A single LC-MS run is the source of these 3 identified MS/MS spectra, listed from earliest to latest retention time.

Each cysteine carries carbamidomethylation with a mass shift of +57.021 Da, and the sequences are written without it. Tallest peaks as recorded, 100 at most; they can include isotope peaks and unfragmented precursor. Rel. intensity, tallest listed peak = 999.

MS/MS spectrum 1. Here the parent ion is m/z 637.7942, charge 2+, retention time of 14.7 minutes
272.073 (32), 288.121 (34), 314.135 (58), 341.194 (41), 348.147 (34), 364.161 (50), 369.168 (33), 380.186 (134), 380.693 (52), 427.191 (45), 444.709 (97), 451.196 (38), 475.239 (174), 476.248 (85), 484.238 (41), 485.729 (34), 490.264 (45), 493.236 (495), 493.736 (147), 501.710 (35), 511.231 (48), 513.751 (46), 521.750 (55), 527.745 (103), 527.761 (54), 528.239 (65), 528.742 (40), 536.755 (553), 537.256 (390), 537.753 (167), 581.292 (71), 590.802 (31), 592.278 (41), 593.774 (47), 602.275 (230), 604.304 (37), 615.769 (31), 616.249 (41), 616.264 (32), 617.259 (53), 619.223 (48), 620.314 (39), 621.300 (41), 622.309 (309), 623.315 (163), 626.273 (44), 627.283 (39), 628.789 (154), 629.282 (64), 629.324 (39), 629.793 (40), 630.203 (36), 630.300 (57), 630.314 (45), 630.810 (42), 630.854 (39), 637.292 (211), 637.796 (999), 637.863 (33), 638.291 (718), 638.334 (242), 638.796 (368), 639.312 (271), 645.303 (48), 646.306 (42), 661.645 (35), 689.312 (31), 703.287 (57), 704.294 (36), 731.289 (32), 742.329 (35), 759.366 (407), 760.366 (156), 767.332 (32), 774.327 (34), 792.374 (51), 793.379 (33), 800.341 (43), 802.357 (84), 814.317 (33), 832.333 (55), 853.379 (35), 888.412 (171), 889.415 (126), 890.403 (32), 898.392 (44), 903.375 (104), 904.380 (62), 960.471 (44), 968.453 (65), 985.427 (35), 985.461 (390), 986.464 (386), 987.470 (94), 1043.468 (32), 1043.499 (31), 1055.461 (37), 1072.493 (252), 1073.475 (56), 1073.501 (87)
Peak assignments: 314.135 int(SPE), 364.161 int(PEH), 380.186 y5^2+, 444.709 y6^2+, 451.196 int(SPEH), 475.239 y3, 493.236 y7^2+, 493.736 y7^2+ 13C, 511.231 int(PEHF), 527.745 y8-H2O^2+, 528.239 y8-NH3^2+, 528.742 y8-NH3^2+ 13C, 536.755 y8^2+, 537.256 y8^2+ 13C, 537.753 y8^2+ 13C2, 602.275 y9^2+, 622.309 y4, 623.315 y4 13C, 628.789 prec-H2O^2+, 629.282 prec-NH3^2+, 759.366 y5, 760.366 y5 13C, 800.341 b7, 888.412 y6, 889.415 y6 13C, 985.461 y7, 986.464 y7 13C, 987.470 y7 13C2, 1055.461 y8-NH3, 1072.493 y8, 1073.501 y8 13C
Peptide: AMSPEHFHYR (0.99)
Monoisotopic mass: 1273.5662 Da
Stretches of unproven order: H8-R10

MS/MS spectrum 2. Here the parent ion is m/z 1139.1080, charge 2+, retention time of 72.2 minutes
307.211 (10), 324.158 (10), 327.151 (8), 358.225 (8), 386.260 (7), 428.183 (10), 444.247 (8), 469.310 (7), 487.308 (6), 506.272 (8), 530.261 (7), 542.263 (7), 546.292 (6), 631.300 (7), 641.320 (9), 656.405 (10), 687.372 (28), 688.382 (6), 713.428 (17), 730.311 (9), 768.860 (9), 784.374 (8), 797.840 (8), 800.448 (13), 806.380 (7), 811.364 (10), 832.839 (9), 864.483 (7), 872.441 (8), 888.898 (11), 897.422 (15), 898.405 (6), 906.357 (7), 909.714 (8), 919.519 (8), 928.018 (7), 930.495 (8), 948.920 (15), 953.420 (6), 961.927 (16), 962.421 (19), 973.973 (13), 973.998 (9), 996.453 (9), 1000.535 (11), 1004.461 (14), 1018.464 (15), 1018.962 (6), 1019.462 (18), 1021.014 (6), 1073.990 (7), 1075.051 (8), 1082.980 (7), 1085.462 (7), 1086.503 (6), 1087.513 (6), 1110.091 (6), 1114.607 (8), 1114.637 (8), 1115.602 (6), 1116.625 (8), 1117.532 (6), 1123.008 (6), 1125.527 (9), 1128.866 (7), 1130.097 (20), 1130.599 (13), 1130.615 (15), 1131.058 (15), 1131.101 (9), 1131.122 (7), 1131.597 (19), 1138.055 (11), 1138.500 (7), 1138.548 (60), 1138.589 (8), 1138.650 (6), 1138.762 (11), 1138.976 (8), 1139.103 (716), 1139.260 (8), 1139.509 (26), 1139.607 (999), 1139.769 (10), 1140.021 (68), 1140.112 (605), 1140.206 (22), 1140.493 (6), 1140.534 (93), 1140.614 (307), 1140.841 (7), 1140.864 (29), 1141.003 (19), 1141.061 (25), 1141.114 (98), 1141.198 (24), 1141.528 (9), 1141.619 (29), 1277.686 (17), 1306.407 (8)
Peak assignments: 656.405 y6, 687.372 b6, 713.428 y7, 800.448 b7, 1000.535 b9, 1075.051 y20^2+, 1114.607 y11, 1115.602 y11 13C, 1130.097 prec-H2O^2+, 1130.599 prec-H2O^2+ 13C, 1130.615 prec-NH3^2+, 1131.101 prec-H2O^2+ 13C2, 1131.122 prec-NH3^2+ 13C, 1131.597 prec-H2O^2+ 13C3, 1139.103 prec^2+, 1139.607 prec^2+ 13C, 1140.112 prec^2+ 13C2, 1277.686 y12
Peptide: KQTSELLEAYSNSIGLGTLPR (0.90)
Monoisotopic mass: 2276.2012 Da
Stretches of unproven order: Q2-L6, E8-A9, S11-I14, L16-R21

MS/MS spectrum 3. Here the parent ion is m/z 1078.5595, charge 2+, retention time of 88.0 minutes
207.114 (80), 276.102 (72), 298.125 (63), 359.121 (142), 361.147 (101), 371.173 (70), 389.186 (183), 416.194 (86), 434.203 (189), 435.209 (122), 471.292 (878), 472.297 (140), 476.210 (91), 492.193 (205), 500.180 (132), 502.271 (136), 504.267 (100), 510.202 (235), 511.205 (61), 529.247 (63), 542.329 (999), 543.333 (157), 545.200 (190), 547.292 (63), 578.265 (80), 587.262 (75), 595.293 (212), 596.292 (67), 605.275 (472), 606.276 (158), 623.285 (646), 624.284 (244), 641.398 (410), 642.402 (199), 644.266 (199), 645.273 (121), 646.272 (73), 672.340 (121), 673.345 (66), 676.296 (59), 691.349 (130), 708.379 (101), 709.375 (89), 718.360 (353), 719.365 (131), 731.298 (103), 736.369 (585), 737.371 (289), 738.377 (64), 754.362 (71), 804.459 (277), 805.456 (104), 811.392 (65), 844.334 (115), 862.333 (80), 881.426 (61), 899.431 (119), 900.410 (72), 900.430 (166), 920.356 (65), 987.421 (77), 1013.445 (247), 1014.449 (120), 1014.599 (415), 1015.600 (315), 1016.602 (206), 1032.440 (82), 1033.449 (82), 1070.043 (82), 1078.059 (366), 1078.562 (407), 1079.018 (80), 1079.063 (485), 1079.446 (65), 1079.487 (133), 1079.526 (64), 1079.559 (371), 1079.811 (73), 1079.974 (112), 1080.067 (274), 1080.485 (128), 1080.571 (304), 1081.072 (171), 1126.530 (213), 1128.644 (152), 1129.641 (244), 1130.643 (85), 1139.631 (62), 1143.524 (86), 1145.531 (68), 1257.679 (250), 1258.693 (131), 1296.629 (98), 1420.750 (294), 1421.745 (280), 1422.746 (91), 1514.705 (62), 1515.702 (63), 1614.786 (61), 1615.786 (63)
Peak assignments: 207.114 a2, 276.102 int(SGM), 361.147 b4-H2O, 389.186 int(SGML), 471.292 y4, 472.297 y4 13C, 492.193 b5-H2O, 510.202 b5, 511.205 b5 13C, 542.329 y5, 543.333 y5 13C, 595.293 a6, 596.292 a6 13C, 605.275 b6-H2O, 606.276 b6-H2O 13C, 623.285 b6, 624.284 b6 13C, 641.398 y6, 642.402 y6 13C, 708.379 a7, 718.360 b7-H2O, 719.365 b7-H2O 13C, 736.369 b7, 737.371 b7 13C, 738.377 b7 13C2, 804.459 y7, 805.456 y7 13C, 881.426 b8-H2O, 899.431 b8, 1014.599 y9, 1015.600 y9 13C, 1016.602 y9 13C2, 1070.043 prec-NH3^2+, 1078.562 prec^2+, 1079.063 prec^2+ 13C, 1128.644 y10, 1257.679 y11, 1258.693 y11 13C, 1420.750 y12, 1421.745 y12 13C, 1422.746 y12 13C2, 1614.786 b14, 1615.786 b14 13C
Peptide: SFSGMLIYENPLYVAPNLK (0.99)
Monoisotopic mass: 2155.1024 Da
Stretches of unproven order: S1-M5, P11-L12, P16-K19

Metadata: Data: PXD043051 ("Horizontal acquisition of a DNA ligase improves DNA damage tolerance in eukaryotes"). Origin (species): Adineta vaga. Digestion protease: trypsin. Measured on timsTOF Pro.